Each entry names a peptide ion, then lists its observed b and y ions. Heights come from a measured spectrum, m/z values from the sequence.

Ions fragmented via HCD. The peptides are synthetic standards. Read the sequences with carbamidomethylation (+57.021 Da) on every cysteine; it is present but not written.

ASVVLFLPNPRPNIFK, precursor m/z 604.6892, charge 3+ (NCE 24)
147.113 1 y1
159.076 4 b2
258.145 11 b3
261.158 4 y4^2
294.181 1 y2
357.213 16 b4
470.297 7 b5
541.809 32 y9^2
598.351 27 y10^2
617.366 1 b6
618.361 1 y5
671.885 88 y11^2
728.427 100 y12^2
777.961 60 y13^2
827.503 8 b8
871.012 1 y15^2
871.515 3 y7
1082.611 7 y9

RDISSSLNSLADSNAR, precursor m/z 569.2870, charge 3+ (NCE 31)
175.119 3 y1
246.156 2 y2
360.199 3 y3
380.203 1 b7^2
385.219 3 b3
437.225 3 b8^2
447.231 26 y4
480.741 16 b9^2
559.283 5 b5
562.258 42 y5
633.295 100 y6
646.315 33 b6
746.379 20 y7
759.400 31 b7
833.411 16 y8
873.442 15 b8
947.454 10 y9
960.474 19 b9
1073.559 2 b10

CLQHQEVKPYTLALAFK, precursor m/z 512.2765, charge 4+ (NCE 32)
147.113 45 y1
183.113 6 y3^2
239.655 7 y4^2
270.123 5 b4^2
274.122 17 b2
275.173 3 y5^2
294.181 67 y2
331.715 3 y6^2
334.153 4 b5^2
365.218 67 y3
374.190 1 b9^3
398.674 7 b6^2
402.181 11 b3
428.545 1 b10^3
448.208 3 b7^2
462.227 4 b11^3
478.302 59 y4
503.289 8 y13^3
512.297 29 y9^2
539.240 13 b4
548.975 10 y14^3
549.340 100 y5
560.782 2 b9^2
561.296 3 b14^3
591.661 3 y15^3
629.356 8 y16^3
642.314 5 b10^2
662.424 30 y6
667.298 9 b5
690.400 3 y12^2
692.838 13 b11^2
749.380 7 b12^2
754.430 5 y13^2
763.471 22 y7
784.898 7 b13^2
796.341 16 b6
822.959 5 y14^2
841.440 1 b14^2
895.409 32 b7
926.535 7 y8
1023.587 19 y9

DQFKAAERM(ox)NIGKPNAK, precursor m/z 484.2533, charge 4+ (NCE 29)
147.113 58 y1
215.126 25 y4^2
218.150 17 y2
244.093 67 b2
429.246 100 y4
448.907 8 y12^3
472.586 33 y13^3
515.284 42 y14^3
564.307 100 y15^3
596.633 8 b16^3
604.280 42 b10^2
614.362 25 y6
660.822 8 b11^2
661.330 17 b6
672.856 17 y12^2
689.333 17 b12^2
708.375 42 y13^2
753.380 8 b13^2

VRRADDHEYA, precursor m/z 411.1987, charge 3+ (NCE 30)
253.118 18 y2
299.675 11 b5^2
357.188 91 b6^2
425.718 100 b7^2
490.239 70 b8^2
571.771 4 b9^2
598.342 6 b5
713.369 12 b6

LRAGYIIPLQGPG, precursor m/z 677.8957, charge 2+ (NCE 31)
173.092 72 y2
230.114 56 y3
358.172 15 y4
394.245 2 b7^2
442.771 5 b8^2
471.256 2 y5
561.314 2 b5
568.309 48 y6
591.853 4 b11^2
674.398 20 b6
681.393 4 y7
787.482 100 b7
884.535 1 b8
997.619 22 b9
1125.678 47 b10
1182.699 32 b11

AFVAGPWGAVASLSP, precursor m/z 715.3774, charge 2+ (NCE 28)
116.071 100 y1
203.103 84 y2
219.113 33 b2
318.181 34 b3
389.218 14 b4
446.240 7 b5
474.256 2 y5
573.324 3 y6
701.383 3 y8
729.372 6 b7
786.393 6 b8
857.430 17 b9
956.499 18 b10
984.515 4 y10
1027.536 15 b11
1041.536 5 y11
1112.573 4 y12
1114.568 11 b12
1227.652 6 b13
1314.684 10 b14

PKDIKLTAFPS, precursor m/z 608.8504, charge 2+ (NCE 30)
203.103 100 y2
226.155 9 b2
341.182 4 b3
350.171 8 y3
434.269 2 b8^2
454.266 4 b4
507.803 9 b9^2
556.329 7 b10^2
560.324 3 y10^2
582.361 3 b5
695.445 3 b6
763.435 2 y7
867.530 7 b8
876.519 1 y8
991.546 5 y9
1014.598 43 b9
1119.641 1 y10

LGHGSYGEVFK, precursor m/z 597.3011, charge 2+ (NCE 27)
147.113 11 y1
290.160 3 y5^2
294.181 15 y2
308.172 20 b3
365.193 4 b4
393.250 5 y3
450.714 1 b9^2
452.225 3 b5
512.248 100 y9^2
540.759 30 y10^2
579.314 5 y5
615.289 3 b6
742.377 4 y6
801.353 8 b8
829.409 8 y7
886.430 34 y8
900.421 12 b9
1023.489 2 y9
1047.489 5 b10
1080.511 1 y10

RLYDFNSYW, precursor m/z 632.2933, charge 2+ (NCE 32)
205.097 100 y1
270.192 4 b2
368.160 28 y2
405.201 2 b6^2
433.256 9 b3
448.717 11 b7^2
548.283 60 b4
695.351 30 b5
809.394 44 b6
896.426 93 b7
1059.489 66 b8

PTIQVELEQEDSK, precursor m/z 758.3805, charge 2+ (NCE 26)
147.113 5 y1
199.108 48 b2
234.145 30 y2
312.192 22 b3
349.172 14 y3
440.250 59 b4
478.214 11 y4
539.319 41 b5
602.788 7 y10^2
606.273 22 y5
659.330 13 y11^2
668.361 22 b6
735.316 31 y6
781.445 12 b7
848.400 39 y7
910.488 9 b8
977.442 100 y8
1038.547 6 b9
1076.511 88 y9
1167.589 4 b10
1204.569 65 y10
1282.616 11 b11
1317.653 41 y11
1369.648 1 b12
1418.701 15 y12

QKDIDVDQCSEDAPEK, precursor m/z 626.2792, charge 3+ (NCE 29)
147.113 15 y1
187.108 9 y3^2
257.161 2 b2
276.155 7 y2
350.187 4 b6^2
372.188 5 b3
373.208 80 y3
388.177 3 y7^2
407.701 14 b7^2
444.245 42 y4
468.192 8 y8^2
471.730 10 b8^2
485.272 5 b4
532.222 8 y9^2
551.745 1 b9^2
559.272 34 y5
600.299 20 b5
688.315 33 y6
699.367 12 b6
775.347 100 y7
814.394 21 b7
935.378 65 y8
942.453 9 b8
1063.436 5 y9
1102.483 2 b9
1178.463 6 y10

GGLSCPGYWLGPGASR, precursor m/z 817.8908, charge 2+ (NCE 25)
175.119 3 y1
228.134 7 b3
262.151 7 y2
315.166 9 b4
333.188 2 y3
475.197 19 b5
487.262 15 y5
544.284 41 y6
572.250 2 b6
580.796 23 y11^2
629.271 2 b7
657.368 20 y7
660.811 23 y12^2
704.327 5 y13^2
760.869 3 y14^2
792.334 8 b8
843.447 24 y8
978.414 6 b9
1006.510 7 y9
1063.532 9 y10
1091.498 10 b10
1148.519 5 b11
1160.585 100 y11
1320.615 10 y12
1373.631 2 b14
1407.647 3 y13